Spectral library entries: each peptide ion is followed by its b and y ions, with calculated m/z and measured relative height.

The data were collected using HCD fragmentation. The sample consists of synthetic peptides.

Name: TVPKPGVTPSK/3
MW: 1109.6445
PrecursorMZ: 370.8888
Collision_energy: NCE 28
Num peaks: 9
147.113 37 y1
201.123 184 b2
331.198 142 y3
343.198 151 y7++
407.245 45 y8++
432.245 59 y4
455.771 242 y9++
588.335 29 y6
685.388 999 y7

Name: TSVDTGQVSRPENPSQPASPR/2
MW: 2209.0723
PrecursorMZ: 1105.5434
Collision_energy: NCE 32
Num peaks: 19
175.119 22 y1
272.172 45 y2
359.204 41 y3
527.294 105 y5
711.858 24 y13++
761.392 21 y14++
839.437 113 y8
853.932 33 y16++
904.456 999 y17++
953.480 171 y9
961.969 51 y18++
1031.512 85 b10
1179.575 175 y11
1257.607 106 b12
1371.650 56 b13
1555.735 21 b15
1683.793 70 b16
1851.883 23 b18
1938.915 25 b19

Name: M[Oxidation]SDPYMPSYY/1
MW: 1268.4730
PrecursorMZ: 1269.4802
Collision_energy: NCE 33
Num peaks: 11
182.081 72 y1
235.075 509 b2
345.145 434 y2
350.102 999 b3
432.177 102 y3
447.154 374 b4
529.229 797 y4
610.218 615 b5
660.270 199 y5
741.258 422 b6
920.386 56 y7

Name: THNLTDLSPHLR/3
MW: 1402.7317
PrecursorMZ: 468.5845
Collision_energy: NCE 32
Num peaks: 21
175.119 185 y1
213.135 151 y3++
239.114 454 b2
261.661 522 y4++
288.203 125 y2
305.177 96 y5++
341.661 25 b6++
353.157 125 b3
361.719 41 y6++
425.262 235 y3
441.719 11 b8++
466.241 121 b4
522.315 999 y4
567.289 30 b5
609.347 363 y5
682.315 373 b6
722.431 131 y6
795.400 65 b7
837.458 133 y7
882.432 16 b8
938.505 197 y8